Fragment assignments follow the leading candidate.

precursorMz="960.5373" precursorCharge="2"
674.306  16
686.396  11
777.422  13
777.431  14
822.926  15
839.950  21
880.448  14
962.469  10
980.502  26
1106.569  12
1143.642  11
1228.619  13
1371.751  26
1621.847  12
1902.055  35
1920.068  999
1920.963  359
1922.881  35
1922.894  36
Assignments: y6 = 686.40, b7 = 777.43, y15++ = 839.95, y10 = 1143.64, y14 = 1621.85, prec = 1920.07
Suggested sequence: LKGSFIMSLEKPETIAR - 0.90
Formula: C86H146N22O25S; Precursor mass error: +2.6 ppm; Backbone bonds with an ion: 4 of 16; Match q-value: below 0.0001; Observed mass: 1919.060 Da; Stretches of unproven order: L1-K2, S4-M7, S8-K11, P12-R17

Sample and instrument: The sample was obtained from Chryseobacterium nematophagum. Experimental condition: material: culture supernatant (secreted proteins); time: overnight culture; extract: TCA precipitation. Enzymatic digestion was performed using trypsin. The spectra were recorded on timsTOF HT.